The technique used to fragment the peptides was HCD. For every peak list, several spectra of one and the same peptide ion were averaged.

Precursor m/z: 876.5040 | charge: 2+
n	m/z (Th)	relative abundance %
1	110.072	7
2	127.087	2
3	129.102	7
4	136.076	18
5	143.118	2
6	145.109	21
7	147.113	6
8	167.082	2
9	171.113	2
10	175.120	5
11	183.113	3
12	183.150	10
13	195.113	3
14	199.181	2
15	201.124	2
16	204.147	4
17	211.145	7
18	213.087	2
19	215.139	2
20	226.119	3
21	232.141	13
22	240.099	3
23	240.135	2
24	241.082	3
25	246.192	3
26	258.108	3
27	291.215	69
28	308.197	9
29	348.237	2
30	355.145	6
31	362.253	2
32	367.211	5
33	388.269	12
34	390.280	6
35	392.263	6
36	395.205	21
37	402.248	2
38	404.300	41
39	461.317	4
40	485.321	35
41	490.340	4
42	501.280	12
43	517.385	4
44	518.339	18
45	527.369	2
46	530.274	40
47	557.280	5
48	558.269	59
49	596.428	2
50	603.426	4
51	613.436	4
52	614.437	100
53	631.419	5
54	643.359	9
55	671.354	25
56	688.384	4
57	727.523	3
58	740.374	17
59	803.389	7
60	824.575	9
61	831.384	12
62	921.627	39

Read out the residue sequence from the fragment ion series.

For the precursor at m/z 876.5040 in charge state 2+, the neutral mass is 1750.993 Da.

The y ions, taken from the C-terminus, build up from water plus a proton (19.018):
y1 291.215: +272.197 = K(+144.10)
y2 404.300: +113.085 = L/I
y3 517.385: +113.085 = L/I
y4 614.437: +97.052 = P
y5 727.523: +113.086 = L/I
y6 824.575: +97.052 = P
y7 921.627: +97.052 = P
Last y ion to MH+: 830.37 = a gap, not read here

b ladder, starting at 1.007 for a proton, read from the N-terminus:
b1 232.141: +231.134 = S with the terminal +144.10
b2 395.205: +163.064 = Y
b3 558.269: +163.064 = Y
b4 671.354: +113.085 = L/I
b(n) 831.384: +160.030 = possibly C + G (order not shown)

Reading, N- to C-terminus: (+144.10)-SYYL<160.030>PPLPLLK(+144.10) (unresolved stretches are given as masses). I and L are not distinguished.

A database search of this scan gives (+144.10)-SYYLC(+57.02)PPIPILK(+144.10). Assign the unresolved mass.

160.030: C(+57.02), 160.031 by calculation
The peptide's calculated mass is 1750.994 Da.

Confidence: 99%
Peak labels: y1 291.215 | y2 404.300 | y3 517.385 | y4 614.437 | y5 727.523 | y6 824.575 | y7 921.627 | y7^2+ 461.317 | b1 232.141 | b2 395.205 | b3 558.269 | b4 671.354 | b5 831.384 | y4-18 596.428 | a1 204.147 | a2 367.211 | a3 530.274 | a4 643.359 | a5 803.389 | internal PI-28 183.150 | internal PP 195.113 | internal PI 211.145 | internal PPI 308.197 | internal C(+57.02)PP 355.145 | internal PPIPI 518.339 | internal PPIPIL 631.419 | imm. Y 136.076 | whole tag 145.109